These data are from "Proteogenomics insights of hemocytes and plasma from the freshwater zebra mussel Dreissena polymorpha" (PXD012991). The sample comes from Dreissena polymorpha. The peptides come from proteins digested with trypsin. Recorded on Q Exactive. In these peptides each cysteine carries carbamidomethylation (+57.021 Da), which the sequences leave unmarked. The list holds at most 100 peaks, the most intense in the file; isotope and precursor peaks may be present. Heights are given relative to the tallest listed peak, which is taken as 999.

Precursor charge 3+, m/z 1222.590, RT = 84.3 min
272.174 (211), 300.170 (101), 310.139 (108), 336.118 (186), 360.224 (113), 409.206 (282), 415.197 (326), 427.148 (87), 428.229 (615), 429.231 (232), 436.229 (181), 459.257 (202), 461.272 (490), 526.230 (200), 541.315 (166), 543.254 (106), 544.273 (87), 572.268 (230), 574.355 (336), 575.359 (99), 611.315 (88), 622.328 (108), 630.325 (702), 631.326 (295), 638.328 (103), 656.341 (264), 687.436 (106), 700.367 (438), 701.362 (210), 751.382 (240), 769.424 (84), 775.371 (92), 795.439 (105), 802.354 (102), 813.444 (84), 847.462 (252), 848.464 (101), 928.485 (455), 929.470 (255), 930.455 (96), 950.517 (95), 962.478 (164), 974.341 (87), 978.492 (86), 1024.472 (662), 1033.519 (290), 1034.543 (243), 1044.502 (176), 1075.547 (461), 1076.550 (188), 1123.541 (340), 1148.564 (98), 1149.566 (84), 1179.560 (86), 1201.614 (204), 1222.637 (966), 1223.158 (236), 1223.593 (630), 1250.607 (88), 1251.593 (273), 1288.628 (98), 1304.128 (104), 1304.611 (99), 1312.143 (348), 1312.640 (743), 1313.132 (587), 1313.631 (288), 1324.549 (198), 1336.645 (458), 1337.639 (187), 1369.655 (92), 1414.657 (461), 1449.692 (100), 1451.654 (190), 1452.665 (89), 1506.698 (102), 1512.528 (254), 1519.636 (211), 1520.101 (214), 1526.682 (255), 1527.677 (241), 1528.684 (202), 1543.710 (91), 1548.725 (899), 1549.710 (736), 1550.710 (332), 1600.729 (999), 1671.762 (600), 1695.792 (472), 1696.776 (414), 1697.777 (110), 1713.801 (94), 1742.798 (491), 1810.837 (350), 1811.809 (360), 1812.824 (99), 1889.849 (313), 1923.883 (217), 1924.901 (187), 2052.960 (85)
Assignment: IQWLDLCNPPDVYKIDFPDSTDADCILTNVK
Est. probability: 98%
Other contenders: n/a
Theoretical neutral mass: 3664.7429 Da
Share of listed intensity explained: 42%
Backbone bonds with an ion: 19 of 30
Protein match: Uncharacterized protein (DPMN_097163, A0A9D4LA25)
Residues: 117-147
Residues the ladder does not order: I1-W3, P9-K14, S20-T21, A23-D24, N29-K31
Peak identities: 360.224 is y(3), 461.272 is y(4), 574.355 is y(5), 687.436 is y(6), 847.462 is y(7), 1033.519 is y(9), 1148.564 is y(10), 1336.645 is y(12), 1451.654 is y(13), 1548.725 is y(14), 1695.792 is y(15), 1810.837 is y(16), 1923.883 is y(17), 1312.143 is y(23)++, 428.229 is b(3), 541.315 is b(4), 656.341 is b(5), 769.424 is b(6), 929.470 is b(7), 928.485 is b(15)++, 638.328 is b(5)-H2O, 1123.541 is b(9)-NH3, 1250.607 is b(21)-H2O++, 310.139 is PPD internal, 409.206 is PPDV internal, 415.197 is WLD internal, 543.254 is QWLD internal, 572.268 is PPDVY internal, 700.367 is PPDVYK internal, 429.231 is b(3) iso1, 575.359 is y(5) iso1, 848.464 is y(7) iso1, 1149.566 is y(10) iso1, 1312.640 is y(23)++ iso1, 1313.132 is y(23)++ iso2, 1313.631 is y(23)++ iso3, 1337.639 is y(12) iso1, 1452.665 is y(13) iso1, 1924.901 is y(17) iso1